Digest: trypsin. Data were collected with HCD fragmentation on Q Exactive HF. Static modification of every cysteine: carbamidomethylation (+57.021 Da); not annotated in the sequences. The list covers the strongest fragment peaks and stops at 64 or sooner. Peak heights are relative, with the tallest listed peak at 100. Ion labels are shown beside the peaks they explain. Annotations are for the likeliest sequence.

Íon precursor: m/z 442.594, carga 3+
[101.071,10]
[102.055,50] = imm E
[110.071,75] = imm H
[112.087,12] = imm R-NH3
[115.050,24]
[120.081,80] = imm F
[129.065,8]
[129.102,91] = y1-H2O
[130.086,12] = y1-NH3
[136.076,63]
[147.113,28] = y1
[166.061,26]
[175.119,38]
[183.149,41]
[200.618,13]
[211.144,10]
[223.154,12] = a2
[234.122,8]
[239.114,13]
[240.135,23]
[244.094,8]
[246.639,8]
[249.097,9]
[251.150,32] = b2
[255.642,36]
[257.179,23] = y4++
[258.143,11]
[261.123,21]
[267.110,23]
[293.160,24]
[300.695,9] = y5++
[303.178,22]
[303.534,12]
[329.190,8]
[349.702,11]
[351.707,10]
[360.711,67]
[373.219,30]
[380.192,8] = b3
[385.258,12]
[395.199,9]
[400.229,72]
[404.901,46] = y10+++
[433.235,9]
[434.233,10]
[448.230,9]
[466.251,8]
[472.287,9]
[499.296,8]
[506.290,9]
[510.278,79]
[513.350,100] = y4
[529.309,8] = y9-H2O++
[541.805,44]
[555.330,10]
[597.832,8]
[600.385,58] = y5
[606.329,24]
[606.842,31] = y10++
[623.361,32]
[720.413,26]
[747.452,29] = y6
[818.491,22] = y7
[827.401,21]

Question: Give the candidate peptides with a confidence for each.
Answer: IHEKAFSPLRK, 99%
Looks chimeric with: YPIHTPR [z=2] - y1 175.12, b2 261.12, y3 373.22, y4 510.28, y5 623.36, y6 720.41